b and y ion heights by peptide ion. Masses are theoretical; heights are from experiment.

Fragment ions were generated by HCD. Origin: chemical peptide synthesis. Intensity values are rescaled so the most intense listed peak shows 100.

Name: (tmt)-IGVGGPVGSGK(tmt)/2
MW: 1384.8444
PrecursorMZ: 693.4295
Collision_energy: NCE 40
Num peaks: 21
343.254 62 b1
376.276 27 y1
387.240 2 y6++
400.276 100 b2
433.297 39 y2
499.344 54 b3
520.329 29 y3
556.366 37 b4
577.351 83 y4
613.387 40 b5
676.419 10 y5
710.440 5 b6
773.472 37 y6
809.508 16 b7
830.493 29 y7
866.530 8 b8
887.515 68 y8
953.562 7 b9
986.583 11 y9
1010.583 3 b10
1043.605 43 y10

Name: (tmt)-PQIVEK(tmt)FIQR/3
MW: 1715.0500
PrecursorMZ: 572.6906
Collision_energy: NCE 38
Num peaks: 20
175.119 100 y1
303.178 7 y2
416.262 3 y3
455.282 20 b2
460.798 21 y5++
525.319 6 y6++
563.330 12 y4
568.366 29 b3
574.853 14 y7++
577.371 61 b6++
631.395 12 y8++
650.905 47 b7++
667.434 9 b4
695.424 9 y9++
707.447 29 b8++
771.476 37 b9++
796.477 8 b5
920.588 3 y5
1049.630 4 y6
1148.699 6 y7

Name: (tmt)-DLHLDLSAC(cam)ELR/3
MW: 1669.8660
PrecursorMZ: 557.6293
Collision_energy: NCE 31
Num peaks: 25
175.119 5 y1
288.203 10 y2
298.174 44 b3++
345.197 12 b1
354.716 10 b4++
412.229 100 b5++
417.246 2 y3
458.281 25 b2
468.771 13 b6++
512.287 7 b7++
547.806 3 b8++
577.276 10 y4
595.340 32 b3
607.303 2 y10++
627.821 1 b9++
648.313 18 y5
663.845 3 y11++
692.342 3 b10++
708.424 1 b4
735.345 40 y6
823.451 4 b5
848.429 22 y7
936.535 1 b6
963.456 36 y8
1076.541 11 y9

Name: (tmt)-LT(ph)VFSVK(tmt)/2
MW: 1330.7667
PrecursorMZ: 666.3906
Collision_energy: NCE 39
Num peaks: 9
343.254 84 b1
376.276 100 y1
475.344 33 y2
524.268 10 b2
562.376 69 y3
623.337 4 b3
709.445 90 y4
770.405 4 b4
808.513 74 y5

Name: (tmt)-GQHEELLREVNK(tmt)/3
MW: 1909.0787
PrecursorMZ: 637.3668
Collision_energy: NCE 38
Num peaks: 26
276.658 14 b3++
287.192 15 b1
341.180 35 b4++
376.276 66 y1
405.701 100 b5++
415.250 31 b2
437.769 4 y5++
462.243 62 b6++
490.319 42 y2
494.311 7 y6++
518.785 8 b7++
550.853 54 y7++
552.309 22 b3
589.387 31 y3
596.835 25 b8++
615.374 40 y8++
661.357 14 b9++
679.896 7 y9++
681.352 22 b4
710.891 9 b10++
718.430 35 y4
748.425 20 y10++
767.912 14 b11++
810.394 23 b5
812.454 7 y11++
923.478 8 b6

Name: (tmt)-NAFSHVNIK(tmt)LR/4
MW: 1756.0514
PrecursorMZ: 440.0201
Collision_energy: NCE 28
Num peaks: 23
175.119 12 y1
288.203 2 y2
344.213 9 b1
370.243 30 y7+++
379.776 4 y4++
393.708 22 b5++
399.254 10 y8+++
415.250 44 b2
436.798 60 y5++
443.243 3 b6++
448.277 2 y9+++
486.332 100 y6++
490.626 11 b9+++
500.264 6 b7++
528.320 9 b10+++
554.861 49 y7++
562.319 27 b3
598.377 54 y8++
649.351 42 b4
671.911 4 y9++
707.430 3 y10++
786.410 4 b5
872.588 2 y5

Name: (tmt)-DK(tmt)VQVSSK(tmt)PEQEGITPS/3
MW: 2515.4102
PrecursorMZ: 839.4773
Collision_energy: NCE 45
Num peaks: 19
203.103 100 y2
304.150 10 y3
345.197 23 b1
351.731 9 b2++
401.265 8 b3++
465.295 19 b4++
514.829 4 b5++
558.345 4 b6++
601.861 2 b7++
702.455 13 b2
780.490 4 b8++
801.523 7 b3
893.538 2 b10++
929.582 13 b4
1022.088 1 b12++
1028.651 5 b5
1050.599 1 b13++
1115.682 3 b6
1202.714 3 b7

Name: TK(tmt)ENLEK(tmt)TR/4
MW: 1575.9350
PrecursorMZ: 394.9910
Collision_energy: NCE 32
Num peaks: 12
175.119 76 y1
276.167 10 y2
317.216 54 y3++
381.737 78 y4++
438.279 99 y5++
459.313 66 b2
492.636 45 y8+++
495.301 96 y6++
559.822 100 y7++
588.355 28 b3
702.398 13 b4
944.525 13 b6

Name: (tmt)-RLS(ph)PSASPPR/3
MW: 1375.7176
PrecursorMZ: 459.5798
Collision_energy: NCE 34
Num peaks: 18
175.119 21 y1
185.116 4 y3++
193.639 36 b1++
228.632 3 y4++
250.181 13 b2++
272.172 6 y2
333.681 20 b3++
356.193 8 y7++
369.224 34 y3
386.271 6 b1
425.723 2 b5++
456.257 51 y4
461.241 1 b6++
499.355 2 b2
504.757 5 b7++
527.294 37 y5
614.326 23 y6
711.378 100 y7

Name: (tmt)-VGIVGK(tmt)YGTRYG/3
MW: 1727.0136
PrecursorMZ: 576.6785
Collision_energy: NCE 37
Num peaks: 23
239.103 13 y2
329.239 27 b1
386.260 28 b2
395.204 4 y3
499.344 49 b3
506.850 50 b6++
537.301 4 y7++
553.273 10 y5
565.811 13 y8++
588.381 28 b7++
598.413 17 b4
615.346 21 y9++
616.892 24 b8++
655.434 7 b5
667.416 26 b9++
671.888 13 y10++
700.398 100 y11++
716.336 21 y6
1073.594 9 y7
1130.616 18 y8
1229.684 13 y9
1342.768 9 y10
1399.790 13 y11

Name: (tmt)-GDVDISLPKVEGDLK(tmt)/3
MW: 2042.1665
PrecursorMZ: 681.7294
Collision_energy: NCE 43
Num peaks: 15
287.192 3 b1
376.276 29 y1
402.219 28 b2
489.360 26 y2
501.287 12 b3
604.387 4 y3
616.314 100 b4
661.408 12 y4
729.398 21 b5
790.451 12 y5
816.430 26 b6
889.519 9 y6
929.514 4 b7
1017.614 2 y7
1114.667 3 y8

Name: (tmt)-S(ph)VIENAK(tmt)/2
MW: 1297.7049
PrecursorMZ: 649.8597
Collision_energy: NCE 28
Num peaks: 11
376.276 100 y1
397.169 92 b1
447.313 37 y2
496.237 11 b2
561.356 75 y3
690.398 81 y4
738.364 28 b4
803.482 76 y5
852.407 10 b5
902.551 85 y6
923.444 9 b6

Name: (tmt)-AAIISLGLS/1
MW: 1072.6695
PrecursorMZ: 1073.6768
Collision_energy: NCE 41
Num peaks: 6
301.207 39 b1
372.244 100 b2
485.328 56 b3
598.413 18 b4
685.445 11 b5
855.550 2 b7